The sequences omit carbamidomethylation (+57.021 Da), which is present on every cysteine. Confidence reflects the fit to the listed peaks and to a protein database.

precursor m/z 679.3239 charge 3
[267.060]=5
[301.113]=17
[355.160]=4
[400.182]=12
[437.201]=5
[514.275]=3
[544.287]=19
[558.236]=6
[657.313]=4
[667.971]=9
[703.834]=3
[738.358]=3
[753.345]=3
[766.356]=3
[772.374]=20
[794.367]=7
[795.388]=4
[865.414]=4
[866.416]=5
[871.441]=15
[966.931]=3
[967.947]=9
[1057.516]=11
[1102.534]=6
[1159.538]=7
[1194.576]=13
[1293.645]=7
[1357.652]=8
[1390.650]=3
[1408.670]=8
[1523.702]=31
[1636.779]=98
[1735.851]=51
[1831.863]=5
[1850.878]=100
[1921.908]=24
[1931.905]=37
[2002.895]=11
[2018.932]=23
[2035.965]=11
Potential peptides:
* NADVLDDVHWVGGNPWNK (very strong)
Elemental formula: C91H130N26O28; Monoisotopic mass: 2034.9548 Da; Precursor mass error: -2.4 ppm; Cleavages seen: 12 of 17; Source protein: Enterotoxin (Amuc_0216, B2UMB0); Protein's organism: Akkermansia muciniphila; Measured neutral mass: 2034.950 Da; Order taken from the database: G12-N14, P15-K18
What each peak is:
[267.060]=5 (unknown)
[301.113]=17 (b3)
[355.160]=4 (unknown)
[400.182]=12 (b4)
[437.201]=5 (unknown)
[514.275]=3 (unknown)
[544.287]=19 (y4)
[558.236]=6 (unknown)
[657.313]=4 (unknown)
[667.971]=9 (unknown)
[703.834]=3 (unknown)
[738.358]=3 (unknown)
[753.345]=3 (y13-H2O++)
[766.356]=3 (unknown)
[772.374]=20 (y7)
[794.367]=7 (unknown)
[795.388]=4 (unknown)
[865.414]=4 (unknown)
[866.416]=5 (unknown)
[871.441]=15 (y8)
[966.931]=3 (unknown)
[967.947]=9 (unknown)
[1057.516]=11 (y9)
[1102.534]=6 (unknown)
[1159.538]=7 (unknown)
[1194.576]=13 (y10)
[1293.645]=7 (y11)
[1357.652]=8 (unknown)
[1390.650]=3 (y12-H2O)
[1408.670]=8 (y12)
[1523.702]=31 (y13)
[1636.779]=98 (y14)
[1735.851]=51 (y15)
[1831.863]=5 (unknown)
[1850.878]=100 (y16)
[1921.908]=24 (y17)
[1931.905]=37 (unknown)
[2002.895]=11 (unknown)
[2018.932]=23 (unknown)
[2035.965]=11 (precursor)

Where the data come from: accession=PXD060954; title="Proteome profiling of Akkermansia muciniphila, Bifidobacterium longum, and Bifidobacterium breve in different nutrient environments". Source species: Akkermansia muciniphila ATCC BAA-835. Sample conditions: strain: ATCC BAA-835; treatment: monoculture; medium: BHI base medium; material: cell pellet; time: 24 h. Digestion: trypsin. The instrument was timsTOF Pro.